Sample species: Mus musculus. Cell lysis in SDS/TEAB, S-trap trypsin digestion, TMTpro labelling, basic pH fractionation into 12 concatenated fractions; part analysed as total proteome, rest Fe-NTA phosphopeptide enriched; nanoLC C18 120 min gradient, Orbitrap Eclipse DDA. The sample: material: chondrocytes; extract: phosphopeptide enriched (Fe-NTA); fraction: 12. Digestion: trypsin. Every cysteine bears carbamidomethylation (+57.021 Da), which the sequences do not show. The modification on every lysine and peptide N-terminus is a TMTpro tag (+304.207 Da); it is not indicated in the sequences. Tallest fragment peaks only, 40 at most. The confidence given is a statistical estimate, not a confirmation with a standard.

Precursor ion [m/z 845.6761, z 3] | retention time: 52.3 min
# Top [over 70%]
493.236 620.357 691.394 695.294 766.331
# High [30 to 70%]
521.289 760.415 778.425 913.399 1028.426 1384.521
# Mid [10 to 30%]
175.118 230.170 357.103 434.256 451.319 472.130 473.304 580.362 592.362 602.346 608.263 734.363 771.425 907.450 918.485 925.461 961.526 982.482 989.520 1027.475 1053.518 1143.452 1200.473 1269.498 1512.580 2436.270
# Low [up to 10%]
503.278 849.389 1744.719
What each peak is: y1 +R = 175.118, y5 = 493.236, y6 +D = 608.263, y7 +S = 695.294, y8 +A = 766.331, y9 +F = 913.399, y10 +D = 1028.426, y11 +D = 1143.452, y12 +G = 1200.473, b1 +E = 434.256, b2 +S = 521.289, b3 +V = 620.357, b4 +A = 691.394, b5 +S = 778.425, b6 +M[Oxidation] = 925.461, b7 +G = 982.482, b8 +A = 1053.518, y13-H3PO4 = 1269.498, y14-H3PO4 = 1384.521, y16-H3PO4 = 1512.580, b2-H2O = 503.278, b3-H2O = 602.346, b5-H2O = 760.415, b6-H2O = 907.450, b7-CH4SO = 918.485, b8-CH4SO = 989.520, a3 = 592.362
ID: ESVASM[Oxidation]GADS[Phospho]GDDFASDGSSSR
Match confidence: 0.99
Modifications: oxidation on M6 and phosphorylation on S10
Formula: C90[13C]7H153N26[15N]2O47PS
Calculated monoisotopic mass: 2534.0077 Da
Matched intensity: 83%
Bonds covered: 17 of 21
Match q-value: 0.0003
Protein: Golgin subfamily A member 1 (Golga1, Q9CW79)
Taxon: Mus musculus